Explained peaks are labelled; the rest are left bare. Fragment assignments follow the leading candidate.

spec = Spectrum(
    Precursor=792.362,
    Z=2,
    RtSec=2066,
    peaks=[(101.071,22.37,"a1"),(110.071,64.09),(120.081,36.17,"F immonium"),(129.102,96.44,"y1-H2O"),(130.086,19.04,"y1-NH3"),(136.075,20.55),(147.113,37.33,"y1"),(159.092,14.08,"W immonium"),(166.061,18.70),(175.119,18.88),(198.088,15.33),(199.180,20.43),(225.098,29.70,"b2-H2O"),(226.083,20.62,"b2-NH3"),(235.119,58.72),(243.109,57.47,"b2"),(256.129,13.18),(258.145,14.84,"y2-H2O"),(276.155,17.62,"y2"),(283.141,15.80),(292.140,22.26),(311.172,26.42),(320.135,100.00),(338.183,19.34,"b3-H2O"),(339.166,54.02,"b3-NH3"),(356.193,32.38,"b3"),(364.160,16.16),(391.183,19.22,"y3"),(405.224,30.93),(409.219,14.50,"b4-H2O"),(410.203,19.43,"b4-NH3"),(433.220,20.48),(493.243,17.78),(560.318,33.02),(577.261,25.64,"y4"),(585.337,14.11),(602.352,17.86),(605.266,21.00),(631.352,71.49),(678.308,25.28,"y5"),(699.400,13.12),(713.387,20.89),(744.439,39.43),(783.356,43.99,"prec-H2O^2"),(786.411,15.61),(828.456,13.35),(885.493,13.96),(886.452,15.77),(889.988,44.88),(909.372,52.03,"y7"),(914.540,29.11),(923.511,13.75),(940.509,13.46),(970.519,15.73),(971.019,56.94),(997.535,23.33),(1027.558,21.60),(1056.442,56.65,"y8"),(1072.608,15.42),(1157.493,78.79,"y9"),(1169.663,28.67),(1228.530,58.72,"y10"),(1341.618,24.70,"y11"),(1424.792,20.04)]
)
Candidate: QNLATFCQTWDEK
Estimated probability: 99%
Modifications: none; Chemical formula: C69H102N18O23S; Monoisotopic mass: 1582.7086 Da; Backbone bonds with an ion: 10 of 12; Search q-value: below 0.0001; Protein match: Glutamate decarboxylase (Amuc_0372, B2UN99); Protein's organism: Akkermansia muciniphila; Order not fixed by the main ion series: Q1-N2, C7-Q8

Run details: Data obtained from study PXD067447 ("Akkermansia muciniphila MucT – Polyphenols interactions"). The sample under study is from Akkermansia muciniphila ATCC BAA-835. Sample details: strain: MucT (ATCC BAA-835); material: cells; medium: basal medium; treatment: vehicle control; time: 21 h. Proteolysis: trypsin. Acquisition details: instrument Orbitrap Exploris 480, fragmentation HCD.